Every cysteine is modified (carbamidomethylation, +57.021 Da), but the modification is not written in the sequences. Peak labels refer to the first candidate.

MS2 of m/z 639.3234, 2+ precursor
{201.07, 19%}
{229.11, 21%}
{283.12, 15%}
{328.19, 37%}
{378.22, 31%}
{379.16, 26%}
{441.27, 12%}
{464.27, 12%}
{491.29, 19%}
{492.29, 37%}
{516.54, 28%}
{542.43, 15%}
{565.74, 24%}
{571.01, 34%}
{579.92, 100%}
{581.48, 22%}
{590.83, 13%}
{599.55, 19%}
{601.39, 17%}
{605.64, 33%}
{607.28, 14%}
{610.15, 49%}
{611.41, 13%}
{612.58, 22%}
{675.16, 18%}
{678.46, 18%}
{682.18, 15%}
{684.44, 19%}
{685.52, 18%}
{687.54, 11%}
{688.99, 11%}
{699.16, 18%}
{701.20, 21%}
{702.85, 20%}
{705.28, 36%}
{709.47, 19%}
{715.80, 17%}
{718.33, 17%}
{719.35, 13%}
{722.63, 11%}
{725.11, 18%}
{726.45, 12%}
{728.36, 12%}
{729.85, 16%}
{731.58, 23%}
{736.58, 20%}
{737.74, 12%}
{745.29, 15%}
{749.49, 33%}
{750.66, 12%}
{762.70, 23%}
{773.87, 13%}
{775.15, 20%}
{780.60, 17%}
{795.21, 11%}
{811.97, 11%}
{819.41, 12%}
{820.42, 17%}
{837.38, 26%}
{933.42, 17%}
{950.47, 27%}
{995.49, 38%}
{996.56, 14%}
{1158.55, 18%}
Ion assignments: [(283.12, "y2 +YT"), (837.38, "y7"), (950.47, "y8 +L"), (229.11, "b2 +DL"), (328.19, "b3 +V"), (441.27, "b4 +L"), (542.43, "b5 +T"), (995.49, "b9"), (1158.55, "b10 +Y"), (579.92, "b10^2"), (718.33, "y6-18"), (819.41, "y7-18"), (933.42, "y8-17"), (201.07, "a2"), (996.56, "b9 13C")]
Ranked matches: {"DLVLTTHTNYT": "99%"}
Modified residues: none | Molecular formula: C56H88N14O20 | Calculated monoisotopic mass: 1276.6299 Da | Backbone bonds with an ion: 6 of 10 | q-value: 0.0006 | Observed mass: 1276.632 Da | Order not fixed by the main ion series: D1-L2, T6-N9

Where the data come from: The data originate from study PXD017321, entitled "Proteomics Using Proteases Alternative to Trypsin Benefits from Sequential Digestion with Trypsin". The sample derives from Schizosaccharomyces pombe OY26. Sample details: strain: oy26; material: whole cell lysate; extract: in-gel digest with AspN. Peptides were generated by digestion with Asp-N. MS/MS on LTQ Orbitrap Elite, fragmentation by CID. The fragment scans are low resolution (about ±0.5 m/z).